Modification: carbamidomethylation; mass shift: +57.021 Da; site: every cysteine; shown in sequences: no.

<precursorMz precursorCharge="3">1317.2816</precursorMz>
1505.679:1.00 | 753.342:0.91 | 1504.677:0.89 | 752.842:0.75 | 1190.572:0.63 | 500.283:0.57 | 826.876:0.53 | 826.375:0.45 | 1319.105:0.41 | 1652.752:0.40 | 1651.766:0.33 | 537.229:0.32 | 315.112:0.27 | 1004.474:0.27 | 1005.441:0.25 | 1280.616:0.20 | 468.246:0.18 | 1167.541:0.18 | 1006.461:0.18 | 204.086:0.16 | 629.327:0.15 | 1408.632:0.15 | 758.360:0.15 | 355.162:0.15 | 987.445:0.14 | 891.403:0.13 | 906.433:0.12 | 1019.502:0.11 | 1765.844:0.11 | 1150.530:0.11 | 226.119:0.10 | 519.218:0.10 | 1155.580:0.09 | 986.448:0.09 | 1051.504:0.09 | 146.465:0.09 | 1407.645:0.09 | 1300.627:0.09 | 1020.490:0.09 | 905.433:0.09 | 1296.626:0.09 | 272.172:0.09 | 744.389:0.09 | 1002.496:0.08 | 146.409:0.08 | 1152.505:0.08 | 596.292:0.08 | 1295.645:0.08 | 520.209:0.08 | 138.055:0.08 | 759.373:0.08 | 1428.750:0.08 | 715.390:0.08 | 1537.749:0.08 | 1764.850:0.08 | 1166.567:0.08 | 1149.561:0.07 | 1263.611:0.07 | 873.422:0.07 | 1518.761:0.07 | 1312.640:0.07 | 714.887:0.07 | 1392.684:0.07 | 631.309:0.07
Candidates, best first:
- SYTNAPQEIYIQQGSGIFGMIFPGCPSTFEEPQQK (confidence 90%)
Theoretical neutral mass: 3948.8339 Da | Mass error: -2.8 ppm | Intensity explained: 69% | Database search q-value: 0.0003 | Measured neutral mass: 3948.823 Da | Residues the ladder does not order: S1-A5, P6-I9, Q12-M20, G24-C25, P26-T28, P32-K35
Peak assignments: internal PQ at 226.119; internal PGC at 315.112; internal PQE at 355.162; internal PQEI at 468.246; y4 at 500.283; b5-H2O at 519.218; b5-NH3 at 520.209; b5 at 537.229; y5 at 629.327; internal PQEIY at 631.309; y13++ at 752.842; y13++ iso1 at 753.342; y6 at 758.360; y14++ at 826.375; y14++ iso1 at 826.876; y7 at 905.433; b9-H2O at 986.448; b9-NH3 at 987.445; b9 at 1004.474; b10 at 1167.541; y10 at 1190.572; b11-NH3 at 1263.611; b11 at 1280.616; y12 at 1407.645; y13 at 1504.677; y13 iso1 at 1505.679; y14 at 1651.766; y15 at 1764.850; y15 iso1 at 1765.844

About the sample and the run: Conditions of this sample: material: tempeh; extract: SDS lysate, S-Trap tryptic peptides. Proteolysis: trypsin. Fragmentation by HCD; spectra measured on Orbitrap Exploris 480.